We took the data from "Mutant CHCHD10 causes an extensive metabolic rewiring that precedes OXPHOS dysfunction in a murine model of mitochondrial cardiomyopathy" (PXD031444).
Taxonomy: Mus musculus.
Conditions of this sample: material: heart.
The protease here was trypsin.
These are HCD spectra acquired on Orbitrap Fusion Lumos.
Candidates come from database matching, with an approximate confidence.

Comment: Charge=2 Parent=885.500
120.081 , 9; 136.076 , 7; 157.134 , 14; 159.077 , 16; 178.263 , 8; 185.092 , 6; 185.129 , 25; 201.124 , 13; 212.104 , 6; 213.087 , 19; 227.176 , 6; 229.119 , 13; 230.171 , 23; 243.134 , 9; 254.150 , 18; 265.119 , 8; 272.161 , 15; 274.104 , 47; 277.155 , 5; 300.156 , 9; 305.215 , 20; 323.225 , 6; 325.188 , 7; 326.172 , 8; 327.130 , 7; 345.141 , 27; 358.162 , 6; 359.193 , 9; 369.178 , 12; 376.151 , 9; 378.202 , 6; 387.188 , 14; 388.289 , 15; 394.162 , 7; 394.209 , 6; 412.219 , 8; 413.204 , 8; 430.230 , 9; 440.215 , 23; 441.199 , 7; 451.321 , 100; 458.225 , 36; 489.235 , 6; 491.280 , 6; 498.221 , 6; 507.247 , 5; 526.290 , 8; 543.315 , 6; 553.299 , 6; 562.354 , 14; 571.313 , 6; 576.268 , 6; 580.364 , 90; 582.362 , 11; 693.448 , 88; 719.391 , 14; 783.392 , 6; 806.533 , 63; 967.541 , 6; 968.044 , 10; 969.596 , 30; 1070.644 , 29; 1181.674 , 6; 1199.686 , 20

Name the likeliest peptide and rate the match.
LASADIETYLLEK(tmtpro)
Posterior probability: 99%

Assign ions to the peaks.
y1	451.32
y2	580.36
y3	693.45
y4	806.53
y5	969.60
y6	1070.64
y7	1199.69
b2	185.13
b3	272.16
b5	458.23
b6	571.31
y2-H2O	562.35
y7-H2O	1181.67
b3-H2O	254.15
b4-H2O	325.19
b5-H2O	440.22
b6-H2O	553.30
b8-H2O	783.39
a2	157.13
a5	430.23
a6	543.32
int. AS	159.08
int. DI-CO	201.12
int. LL	227.18
int. DI	229.12
int. IE	243.13
int. TY	265.12
int. SAD	274.10
int. YL	277.16
int. ADI	300.16
int. ASAD	345.14
int. DIE	358.16
int. ETY-H2O	376.15
int. TYL	378.20
int. SADI	387.19
int. ETY	394.16
int. IETY	507.25
immonium Y	136.08
whole tag	305.22